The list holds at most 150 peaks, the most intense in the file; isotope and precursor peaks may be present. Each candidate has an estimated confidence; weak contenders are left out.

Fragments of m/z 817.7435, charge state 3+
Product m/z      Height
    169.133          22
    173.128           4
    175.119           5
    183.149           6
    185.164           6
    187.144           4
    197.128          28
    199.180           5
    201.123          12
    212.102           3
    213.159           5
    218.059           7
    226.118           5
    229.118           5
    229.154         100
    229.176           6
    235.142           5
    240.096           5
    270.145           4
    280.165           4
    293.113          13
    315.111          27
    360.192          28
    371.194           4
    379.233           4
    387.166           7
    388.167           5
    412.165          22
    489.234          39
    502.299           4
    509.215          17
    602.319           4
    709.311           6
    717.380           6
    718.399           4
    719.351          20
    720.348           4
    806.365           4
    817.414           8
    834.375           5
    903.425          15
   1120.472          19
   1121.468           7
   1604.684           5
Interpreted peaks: 229.154 y2 +PL, 717.380 y6, 218.059 b2 +C[Carbamidomethyl]G, 315.111 b3 +P, 412.165 b4 +P, 509.215 b5 +P, 719.351 b7 +PI, 834.375 b8 +D, 1120.472 b11 +NGD, 602.319 y5-H2O, 169.133 internal PV-CO, 173.128 internal SL-CO, 197.128 internal PV, 201.123 internal SL, 229.118 internal ID, 293.113 internal YE, 360.192 internal PVY, 489.234 internal PVYE, 502.299 internal PPPPI, 720.348 b7 isotope, 1121.468 b11 isotope
Putative IDs:
#1 C[Carbamidomethyl]GPPPPIDNGDITSLSLPVYEPL (prob. 90%)
Calculated monoisotopic mass: 2450.2039 Da
Intensity explained: 76%
Bonds covered: 9 of 22
Observed mass: 2450.209 Da

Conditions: Protease: trypsin. The data come from Q Exactive Plus.